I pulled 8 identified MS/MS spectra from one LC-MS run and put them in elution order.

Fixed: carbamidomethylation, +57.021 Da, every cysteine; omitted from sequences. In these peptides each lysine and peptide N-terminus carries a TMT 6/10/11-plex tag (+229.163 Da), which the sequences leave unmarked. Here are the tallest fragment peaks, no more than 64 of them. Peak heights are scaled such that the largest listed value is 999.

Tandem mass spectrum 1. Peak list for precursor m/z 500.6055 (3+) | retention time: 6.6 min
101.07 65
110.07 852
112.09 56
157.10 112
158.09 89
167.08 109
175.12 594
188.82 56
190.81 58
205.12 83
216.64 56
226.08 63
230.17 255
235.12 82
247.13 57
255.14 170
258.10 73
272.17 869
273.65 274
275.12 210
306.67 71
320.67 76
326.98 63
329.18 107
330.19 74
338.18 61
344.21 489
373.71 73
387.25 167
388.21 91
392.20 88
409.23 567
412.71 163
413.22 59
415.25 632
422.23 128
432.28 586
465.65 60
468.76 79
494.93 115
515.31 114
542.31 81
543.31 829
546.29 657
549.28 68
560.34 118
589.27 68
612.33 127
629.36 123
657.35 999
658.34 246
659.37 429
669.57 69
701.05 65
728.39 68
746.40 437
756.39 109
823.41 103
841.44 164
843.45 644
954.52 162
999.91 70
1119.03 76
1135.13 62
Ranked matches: {"NAQNPSLHHPR": "very strong, 99%"}
Formula: C61[13C]4H103N22[15N]O18 | Mass error: -0.6 ppm | Intensity explained: 78%
Identified fragments: 657.35: b4 | 272.17: y2 | 110.07: immonium H | 543.31: b3 | 546.29: y4 | 843.45: y7 | 415.25: b2 | 175.12: y1 | 409.23: y3 | 344.21: b1 | 746.40: y6 | 659.37: y5 | 273.65: y4++ | 230.17: tag ion | 275.12: internal-HH | 255.14: y2-NH3 | 387.25: a2 | 841.44: b6 | 954.52: b7 | 422.23: y7++ | 629.36: a4 | 494.93: precursor-NH3+++ | 515.31: a3 | 388.21: internal-LHH | 158.09: y1-NH3 | 392.20: y3-NH3 | 205.12: y3++ | 235.12: internal-HP | 330.19: y5++ | 373.71: y6++ | 728.39: y6-H2O | 101.07: immonium Q | 338.18: internal-SLH | 247.13: internal-HH-CO | 112.09: immonium R-NH3

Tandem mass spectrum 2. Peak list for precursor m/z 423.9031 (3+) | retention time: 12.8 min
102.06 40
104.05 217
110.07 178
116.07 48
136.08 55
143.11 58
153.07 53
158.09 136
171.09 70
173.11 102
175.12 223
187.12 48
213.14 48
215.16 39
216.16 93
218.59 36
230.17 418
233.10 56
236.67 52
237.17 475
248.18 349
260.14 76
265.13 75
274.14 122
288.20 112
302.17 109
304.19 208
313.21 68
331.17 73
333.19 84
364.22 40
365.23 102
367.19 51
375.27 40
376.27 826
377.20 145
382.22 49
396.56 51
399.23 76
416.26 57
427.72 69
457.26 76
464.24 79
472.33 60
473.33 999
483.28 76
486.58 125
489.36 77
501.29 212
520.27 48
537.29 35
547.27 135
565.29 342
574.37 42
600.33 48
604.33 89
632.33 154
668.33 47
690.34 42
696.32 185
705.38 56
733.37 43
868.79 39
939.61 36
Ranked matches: {"M[+15.9949]STMTPK": "very strong, 99%"}
Formula: C48[13C]8H98N10[15N]2O16S2 | Mass error: +0.0 ppm | Intensity explained: 53%
Identified fragments: 473.33: y2 | 376.27: y1 | 237.17: y2++ | 230.17: tag ion | 565.29: b3 | 104.05: immonium M | 501.29: b3-CH4SO | 696.32: b4 | 632.33: b4-CH4SO | 377.20: b1 | 547.27: b3-H2O | 464.24: b2 | 233.10: internal-TM | 668.33: a4 | 733.37: b5-CH4SO | 574.37: y3 | 537.29: a3

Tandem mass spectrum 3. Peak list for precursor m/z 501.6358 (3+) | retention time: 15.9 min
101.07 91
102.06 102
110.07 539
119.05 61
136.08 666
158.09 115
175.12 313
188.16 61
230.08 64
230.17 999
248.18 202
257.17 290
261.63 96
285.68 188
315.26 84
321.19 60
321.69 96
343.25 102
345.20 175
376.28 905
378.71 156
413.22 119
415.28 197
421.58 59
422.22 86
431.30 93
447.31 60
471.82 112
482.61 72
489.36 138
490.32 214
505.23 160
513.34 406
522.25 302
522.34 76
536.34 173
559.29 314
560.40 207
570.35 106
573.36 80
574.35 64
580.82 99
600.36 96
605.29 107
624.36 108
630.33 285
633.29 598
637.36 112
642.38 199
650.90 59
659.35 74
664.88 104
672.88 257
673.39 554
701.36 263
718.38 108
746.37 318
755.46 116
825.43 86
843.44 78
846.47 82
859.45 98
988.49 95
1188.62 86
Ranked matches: {"IKELEQER": "strong, 90%"}
Formula: C60[13C]8H117N15[15N]2O20 | Mass error: -0.9 ppm | Intensity explained: 21%
Identified fragments: 230.17: tag ion | 175.12: y1 | 415.28: b3++ | 536.34: b5++ | 158.09: y1-NH3 | 471.82: b4++ | 664.88: b7++ | 102.06: immonium E | 343.25: b1 | 580.82: y7++ | 600.36: b6++ | 101.07: immonium Q | 315.26: a1

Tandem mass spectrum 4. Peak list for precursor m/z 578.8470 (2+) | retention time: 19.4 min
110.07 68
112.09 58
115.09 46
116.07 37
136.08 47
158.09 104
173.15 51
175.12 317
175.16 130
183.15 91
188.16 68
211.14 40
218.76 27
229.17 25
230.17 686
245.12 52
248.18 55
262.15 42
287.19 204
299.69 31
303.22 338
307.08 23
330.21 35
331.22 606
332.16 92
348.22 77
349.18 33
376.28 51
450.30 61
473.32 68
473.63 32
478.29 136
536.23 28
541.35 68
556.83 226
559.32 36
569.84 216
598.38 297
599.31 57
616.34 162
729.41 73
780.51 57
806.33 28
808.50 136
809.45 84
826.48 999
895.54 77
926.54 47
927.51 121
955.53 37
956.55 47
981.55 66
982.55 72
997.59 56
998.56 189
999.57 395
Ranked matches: {"TPLGPLSSR": "very strong, 99%"}
Formula: C48[13C]4H90N13[15N]O15 | Mass error: -1.7 ppm | Intensity explained: 61%
Identified fragments: 826.48: y8 | 230.17: tag ion | 331.22: b1 | 303.22: a1 | 175.12: y1 | 598.38: b4 | 569.84: precursor-H2O++ | 616.34: y6 | 158.09: y1-NH3 | 332.16: y3-NH3 | 183.15: internal-PL-CO | 809.45: y8-NH3 | 895.54: b7 | 541.35: b3 | 112.09: immonium R-NH3 | 599.31: y6-NH3 | 245.12: y2-NH3 | 262.15: y2 | 211.14: internal-PL | 559.32: y5 | 349.18: y3

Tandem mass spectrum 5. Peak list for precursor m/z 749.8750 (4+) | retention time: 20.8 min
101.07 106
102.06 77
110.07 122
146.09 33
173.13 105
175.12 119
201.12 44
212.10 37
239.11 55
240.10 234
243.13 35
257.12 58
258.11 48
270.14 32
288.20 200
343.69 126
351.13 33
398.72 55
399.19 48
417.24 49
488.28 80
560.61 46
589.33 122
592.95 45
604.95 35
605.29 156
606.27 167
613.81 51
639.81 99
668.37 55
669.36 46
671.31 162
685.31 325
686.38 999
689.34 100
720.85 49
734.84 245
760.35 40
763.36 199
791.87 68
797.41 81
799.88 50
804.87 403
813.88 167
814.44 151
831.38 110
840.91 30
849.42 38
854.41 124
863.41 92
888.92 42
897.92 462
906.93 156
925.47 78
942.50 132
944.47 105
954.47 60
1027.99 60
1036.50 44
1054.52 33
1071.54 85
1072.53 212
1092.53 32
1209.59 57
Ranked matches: {"SCEPGALQHCVGTVSIEQQPTAELR": "very strong, 99%"}
Formula: C122[13C]4H207N36[15N]O43S2 | Mass error: +0.5 ppm | Intensity explained: 86%
Identified fragments: 686.38: y6 | 897.92: b15-H2O++ | 804.87: b13-H2O++ | 685.31: b10++ | 734.84: b11++ | 240.10: internal-EQ-H2O | 1072.53: b8 | 288.20: y2 | 763.36: b12++ | 606.27: b3 | 813.88: b13++ | 605.29: b9++ | 906.93: b15++ | 814.44: y7 | 942.50: y8 | 343.69: y6++ | 854.41: b14-H2O++ | 110.07: immonium H | 589.33: y5 | 175.12: y1 | 831.38: b6 | 101.07: immonium Q | 173.13: internal-TV-CO | 944.47: b7 | 863.41: b14++ | 1071.54: y9 | 797.41: y7-NH3 | 488.28: y4 | 925.47: y8-NH3 | 102.06: immonium E | 954.47: b16-H2O++ | 1027.99: b17++ | 257.12: internal-QQ | 1209.59: b9 | 398.72: y7-H2O++ | 668.37: y6-H2O | 417.24: y3 | 258.11: internal-EQ | 399.19: internal-PTAE | 669.36: y6-NH3 | 201.12: internal-TV | 760.35: b5 | 243.13: internal-IE | 1054.52: b8-H2O | 270.14: internal-PTA

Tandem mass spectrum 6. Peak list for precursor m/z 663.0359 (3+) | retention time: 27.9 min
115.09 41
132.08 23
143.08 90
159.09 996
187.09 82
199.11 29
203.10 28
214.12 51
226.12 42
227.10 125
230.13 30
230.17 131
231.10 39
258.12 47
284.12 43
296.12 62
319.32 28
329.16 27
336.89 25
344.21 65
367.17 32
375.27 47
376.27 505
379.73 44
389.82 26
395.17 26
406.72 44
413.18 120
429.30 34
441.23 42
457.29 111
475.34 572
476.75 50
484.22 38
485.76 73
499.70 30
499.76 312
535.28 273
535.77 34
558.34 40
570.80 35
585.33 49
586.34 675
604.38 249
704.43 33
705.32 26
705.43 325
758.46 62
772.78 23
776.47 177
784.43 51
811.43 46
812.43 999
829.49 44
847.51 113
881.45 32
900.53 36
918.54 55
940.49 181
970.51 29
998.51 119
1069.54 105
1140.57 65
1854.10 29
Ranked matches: {"NLEPEWAAAATEVK": "very strong, 99%"}
Formula: C84[13C]8H145N19[15N]2O27 | Mass error: +1.6 ppm | Intensity explained: 78%
Identified fragments: 812.43: b5 | 159.09: immonium W | 586.34: b3 | 475.34: y2 | 376.27: y1 | 705.43: y4 | 604.38: y3 | 776.47: y5 | 230.17: tag ion | 227.10: internal-EP | 413.18: internal-PEW | 998.51: b6 | 847.51: y6 | 457.29: b2 | 1069.54: b7 | 143.08: internal-AA | 344.21: b1 | 1140.57: b8 | 758.46: y5-H2O | 918.54: y7 | 214.12: internal-AAA | 258.12: internal-WA | 829.49: y6-H2O | 379.73: y5-H2O++ | 115.09: internal-AA-CO | 558.34: a3 | 231.10: internal-TE | 484.22: internal-PEWA | 900.53: y7-H2O | 429.30: a2 | 230.13: internal-WA-CO | 970.51: a6 | 199.11: internal-EP-CO | 203.10: internal-TE-CO | 329.16: internal-WAA | 395.17: internal-PEW-H2O

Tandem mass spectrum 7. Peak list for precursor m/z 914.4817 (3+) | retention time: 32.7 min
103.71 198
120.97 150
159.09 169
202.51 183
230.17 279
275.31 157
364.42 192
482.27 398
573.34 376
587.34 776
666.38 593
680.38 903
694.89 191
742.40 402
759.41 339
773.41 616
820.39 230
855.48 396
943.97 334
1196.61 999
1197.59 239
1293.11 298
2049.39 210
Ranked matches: {"ESCKPIWWPEDIPWANVR": "strong, 90%"}
Formula: C122[13C]8H191N29[15N]2O32S | Mass error: +1.1 ppm | Intensity explained: 61%
Identified fragments: 1196.61: y10 | 680.38: b7++ | 587.34: b6++ | 773.41: b8++ | 742.40: y6 | 482.27: b4++ | 855.48: y7 | 943.97: b11++ | 230.17: tag ion | 159.09: immonium W

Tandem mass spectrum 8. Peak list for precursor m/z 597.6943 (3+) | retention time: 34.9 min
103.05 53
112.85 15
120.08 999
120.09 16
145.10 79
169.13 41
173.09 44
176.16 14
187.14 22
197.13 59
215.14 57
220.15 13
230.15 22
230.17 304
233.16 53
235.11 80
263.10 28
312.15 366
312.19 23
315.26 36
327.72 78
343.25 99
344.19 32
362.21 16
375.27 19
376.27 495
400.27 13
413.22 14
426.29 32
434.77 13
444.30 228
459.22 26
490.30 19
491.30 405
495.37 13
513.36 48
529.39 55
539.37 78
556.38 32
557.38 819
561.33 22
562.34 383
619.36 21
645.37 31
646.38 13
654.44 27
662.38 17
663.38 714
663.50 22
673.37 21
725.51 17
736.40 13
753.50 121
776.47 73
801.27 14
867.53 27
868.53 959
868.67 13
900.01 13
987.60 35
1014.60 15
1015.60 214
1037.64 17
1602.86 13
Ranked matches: {"ITLPVDFITADK": "very strong, 99%"}
Formula: C78[13C]8H141N15[15N]2O23 | Mass error: +0.9 ppm | Intensity explained: 91%
Identified fragments: 120.08: immonium F | 868.53: b6 | 557.38: b3 | 663.38: y4 | 376.27: y1 | 491.30: y2 | 562.34: y3 | 312.15: internal-PVD | 230.17: tag ion | 444.30: b2 | 1015.60: b7 | 753.50: b5 | 343.25: b1 | 235.11: internal-DF-CO | 145.10: internal-TA-CO | 539.37: b3-H2O | 776.47: y5 | 197.13: internal-PV | 215.14: internal-TL | 529.39: a3 | 173.09: internal-TA | 169.13: internal-PV-CO | 315.26: a1 | 987.60: a7 | 344.19: internal-FIT-H2O | 426.29: b2-H2O | 645.37: y4-H2O | 263.10: internal-DF | 654.44: b4 | 459.22: internal-PVDF | 312.19: internal-TLP | 187.14: internal-TL-CO | 362.21: internal-FIT

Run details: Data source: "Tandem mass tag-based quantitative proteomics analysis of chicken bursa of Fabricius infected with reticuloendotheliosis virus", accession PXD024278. The sample is from Gallus gallus. The study examines how reticuloendotheliosis virus infection changes the proteome of the chicken bursa of Fabricius over time. Uninfected control chickens were compared with chickens 7, 14, 21 and 28 days after intraperitoneal infection, three chickens per group, using TMT labelling with all groups pooled in each multiplexed set. The sample: strain: specific-pathogen-free chicken; material: bursa of Fabricius; fraction: 8. Digested with trypsin. MS/MS on Q Exactive Plus, fragmentation by HCD.